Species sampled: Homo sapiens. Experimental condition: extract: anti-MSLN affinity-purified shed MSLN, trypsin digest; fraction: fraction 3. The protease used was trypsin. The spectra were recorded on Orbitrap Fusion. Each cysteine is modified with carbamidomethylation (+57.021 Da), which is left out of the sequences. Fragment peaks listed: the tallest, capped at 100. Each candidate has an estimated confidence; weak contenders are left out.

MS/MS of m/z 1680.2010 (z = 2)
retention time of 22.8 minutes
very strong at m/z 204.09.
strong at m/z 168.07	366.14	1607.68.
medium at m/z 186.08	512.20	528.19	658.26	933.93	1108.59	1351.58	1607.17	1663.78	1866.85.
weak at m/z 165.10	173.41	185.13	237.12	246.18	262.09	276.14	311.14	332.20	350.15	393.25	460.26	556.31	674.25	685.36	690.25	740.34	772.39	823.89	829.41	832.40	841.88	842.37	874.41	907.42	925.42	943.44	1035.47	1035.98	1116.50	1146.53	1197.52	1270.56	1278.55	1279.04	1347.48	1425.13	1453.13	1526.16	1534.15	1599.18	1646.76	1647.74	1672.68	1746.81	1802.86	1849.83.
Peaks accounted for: y2 +VK (246.18), y3 +F (393.25), y4 +Y (556.31), y5 +E (685.36), y6 +S (772.39), y7 +G (829.41), y8 +N (943.44), y12++ (740.34), b2 +LA (185.13), b3 +F (332.20), b4 +Q (460.26), HexNAc-2H2O oxonium (168.07), HexNAc-H2O oxonium (186.08), HexNAc oxonium (204.09), HexHexNAc oxonium (366.14), HexHexNAcFuc oxonium (512.20), Hex2HexNAc oxonium (528.19), Y0++ (832.40), Y1++ (933.93), Y2++ (1035.47), Y3++ (1116.50), Y4++ (1197.52), Y5++ (1278.55), Y0 (1663.78), Y1 (1866.85), internal NM(ox) (262.09), internal FQ (276.14), internal YF (311.14)
Suggested sequence: LAFQNM(ox)NGSEYFVK carrying about 1696 Da of N-glycan of unsettled composition
Certainty: 0.90
Also possible: none
Measured neutral mass: 3358.387 Da